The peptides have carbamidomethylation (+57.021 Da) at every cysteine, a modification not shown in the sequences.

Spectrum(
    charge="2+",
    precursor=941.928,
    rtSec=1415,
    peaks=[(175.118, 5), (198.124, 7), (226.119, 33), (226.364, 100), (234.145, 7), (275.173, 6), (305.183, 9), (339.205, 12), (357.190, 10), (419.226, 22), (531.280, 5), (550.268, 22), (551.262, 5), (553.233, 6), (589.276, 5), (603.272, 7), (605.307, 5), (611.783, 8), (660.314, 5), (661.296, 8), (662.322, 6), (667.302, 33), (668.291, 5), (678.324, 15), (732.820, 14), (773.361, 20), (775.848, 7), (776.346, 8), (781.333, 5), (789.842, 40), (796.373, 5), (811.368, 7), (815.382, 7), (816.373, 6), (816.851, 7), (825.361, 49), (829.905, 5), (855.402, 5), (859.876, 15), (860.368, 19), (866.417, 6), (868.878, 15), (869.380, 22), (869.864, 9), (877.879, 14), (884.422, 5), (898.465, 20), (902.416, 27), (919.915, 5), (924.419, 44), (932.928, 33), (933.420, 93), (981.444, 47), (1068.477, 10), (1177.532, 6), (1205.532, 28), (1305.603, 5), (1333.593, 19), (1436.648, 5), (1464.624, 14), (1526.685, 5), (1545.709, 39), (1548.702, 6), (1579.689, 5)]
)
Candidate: RAETFGGFDSHQMNASK (firm, 99%)
PTMs: none; Theoretical neutral mass: 1881.8428 Da; Bonds covered: 12 of 16; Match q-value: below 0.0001; Protein: A-kinase anchor protein 13 (AKAP13, Q12802); Position in protein: 2464-2480; Protein's organism: Homo sapiens; Neutral mass: 1881.841 Da; Order taken from the database: R1-E3, T4-F5, G7-F8
Peak annotations: 234.145 is y2, 305.183 is y3, 419.226 is y4, 550.268 is y5, 678.324 is y6, 815.382 is y7, 902.416 is y8, 1526.685 is y14, 357.190 is b3, 605.307 is b5, 662.322 is b6, 866.417 is b8, 981.444 is b9, 1068.477 is b10, 1205.532 is b11, 603.272 is b11^2+, 1333.593 is b12, 667.302 is b12^2+, 1464.624 is b13, 732.820 is b13^2+, 789.842 is b14^2+, 825.361 is b15^2+, 868.878 is b16^2+, 660.314 is y6-H2O, 661.296 is y6-NH3, 781.333 is b14-NH3^2+, 816.851 is b15-NH3^2+, 859.876 is b16-H2O^2+, 860.368 is b16-NH3^2+, 1305.603 is a12, 1436.648 is a13, 932.928 is prec-H2O^2+, 933.420 is prec-NH3^2+, 869.380 is b16^2+ isotope

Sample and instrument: The analysed material came from Homo sapiens. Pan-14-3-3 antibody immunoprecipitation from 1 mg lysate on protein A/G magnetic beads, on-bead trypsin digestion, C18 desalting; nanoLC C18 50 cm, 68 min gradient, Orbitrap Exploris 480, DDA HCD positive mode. The sample: strain: MCF7; material: cells; extract: pan-14-3-3 immunoprecipitation. Cleavage enzyme: trypsin. MS instrument: Orbitrap Exploris 480 | fragmentation: HCD.